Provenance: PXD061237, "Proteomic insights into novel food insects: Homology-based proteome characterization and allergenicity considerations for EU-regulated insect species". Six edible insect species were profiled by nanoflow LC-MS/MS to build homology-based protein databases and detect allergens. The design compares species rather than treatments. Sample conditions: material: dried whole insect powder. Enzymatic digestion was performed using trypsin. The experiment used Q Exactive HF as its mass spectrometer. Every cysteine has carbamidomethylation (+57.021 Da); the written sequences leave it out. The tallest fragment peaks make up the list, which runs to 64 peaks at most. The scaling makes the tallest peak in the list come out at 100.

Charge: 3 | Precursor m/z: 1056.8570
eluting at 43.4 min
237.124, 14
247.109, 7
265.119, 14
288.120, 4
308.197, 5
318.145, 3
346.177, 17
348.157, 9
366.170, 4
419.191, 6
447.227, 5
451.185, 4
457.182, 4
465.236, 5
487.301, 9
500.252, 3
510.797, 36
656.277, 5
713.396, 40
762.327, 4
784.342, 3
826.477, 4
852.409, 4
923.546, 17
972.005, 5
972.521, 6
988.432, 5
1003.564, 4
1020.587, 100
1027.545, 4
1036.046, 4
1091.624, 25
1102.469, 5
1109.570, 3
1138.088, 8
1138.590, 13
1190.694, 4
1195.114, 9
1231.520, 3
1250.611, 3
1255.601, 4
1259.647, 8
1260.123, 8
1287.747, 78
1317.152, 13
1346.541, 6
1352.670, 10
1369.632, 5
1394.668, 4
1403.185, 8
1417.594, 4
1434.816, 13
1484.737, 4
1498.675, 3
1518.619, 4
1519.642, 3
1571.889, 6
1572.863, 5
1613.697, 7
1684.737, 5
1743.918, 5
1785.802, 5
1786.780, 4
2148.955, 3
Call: VTYTADENGFQAQGDHFPVAPPIPEAIQR
Probability correct: 0.99
Mods: none
Formula: C142H210N38O45
Calculated mass: 3167.5312 Da
Error: +5.7 ppm
Fragment matches:
ion	m/z
TY-CO internal	237.124
TY-H2O internal	247.109
TY internal	265.119
TAD internal	288.120
PPI internal	308.197
b(3)-H2O	346.177
TYT-H2O internal	348.157
TYT internal	366.170
b(4)-H2O	447.227
YTAD internal	451.185
GDHF internal	457.182
b(4)	465.236
y(4)	487.301
y(9)++	510.797
y(6)	713.396
b(7)-H2O	762.327
y(7)	826.477
y(8)	923.546
y(18)++	972.005
y(9)-NH3	1003.564
y(9)	1020.587
y(19)-NH3++	1027.545
y(19)++	1036.046
y(10)	1091.624
y(20)++	1109.570
y(21)++	1138.088
y(21)++ isotope	1138.590
y(11)	1190.694
y(22)++	1195.114
y(23)-H2O++	1250.611
y(23)++	1259.647
y(12)	1287.747
y(24)++	1317.152
y(25)++	1352.670
y(26)-NH3++	1394.668
y(26)++	1403.185
y(13)	1434.816
y(27)++	1484.737
y(14)	1571.889
y(16)	1743.918
b(20)	2148.955